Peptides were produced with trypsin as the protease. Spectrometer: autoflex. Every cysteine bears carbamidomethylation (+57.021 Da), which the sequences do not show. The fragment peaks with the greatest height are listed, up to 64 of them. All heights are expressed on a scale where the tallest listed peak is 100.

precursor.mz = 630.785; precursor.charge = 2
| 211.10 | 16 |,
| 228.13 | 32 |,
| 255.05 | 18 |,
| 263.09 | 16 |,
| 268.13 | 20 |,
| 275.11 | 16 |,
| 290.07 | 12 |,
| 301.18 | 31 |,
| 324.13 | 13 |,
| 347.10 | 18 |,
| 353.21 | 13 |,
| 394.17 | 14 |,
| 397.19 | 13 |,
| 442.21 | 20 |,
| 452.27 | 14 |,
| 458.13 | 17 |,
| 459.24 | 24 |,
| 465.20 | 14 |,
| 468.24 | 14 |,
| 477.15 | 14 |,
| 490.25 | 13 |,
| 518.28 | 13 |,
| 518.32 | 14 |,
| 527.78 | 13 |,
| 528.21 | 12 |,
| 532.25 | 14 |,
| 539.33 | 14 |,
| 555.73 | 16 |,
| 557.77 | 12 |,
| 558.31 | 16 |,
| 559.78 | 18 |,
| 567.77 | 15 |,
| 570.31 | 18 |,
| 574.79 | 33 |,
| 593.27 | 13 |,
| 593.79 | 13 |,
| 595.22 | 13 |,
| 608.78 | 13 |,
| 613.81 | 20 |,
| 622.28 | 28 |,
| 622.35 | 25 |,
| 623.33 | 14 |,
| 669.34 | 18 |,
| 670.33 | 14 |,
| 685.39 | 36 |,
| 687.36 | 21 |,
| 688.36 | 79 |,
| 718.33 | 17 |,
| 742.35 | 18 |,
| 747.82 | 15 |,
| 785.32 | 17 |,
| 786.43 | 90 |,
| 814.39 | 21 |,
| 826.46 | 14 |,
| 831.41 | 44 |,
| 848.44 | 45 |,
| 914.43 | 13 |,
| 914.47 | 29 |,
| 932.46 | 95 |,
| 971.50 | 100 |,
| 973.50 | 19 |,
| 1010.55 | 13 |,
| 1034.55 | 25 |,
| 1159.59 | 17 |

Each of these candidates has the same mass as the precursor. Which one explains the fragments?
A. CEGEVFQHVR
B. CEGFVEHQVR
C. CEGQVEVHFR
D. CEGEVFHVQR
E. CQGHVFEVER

C
The counts of b and y ions that match are 3 for A, 3 for B, 7 for C, 3 for D and 0 for E.

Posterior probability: 0.99
Ions assigned: 290.07 = b2 | 347.10 = b3 | 442.21 = y3-NH3 | 458.13 = b4-NH3 | 459.24 = y3 | 558.31 = y4 | 622.28 = p-NH3²⁺ | 669.34 = y5-H2O | 670.33 = y5-NH3 | 687.36 = y5 | 785.32 = b7-NH3 | 786.43 = y6 | 914.47 = y7 | 971.50 = y8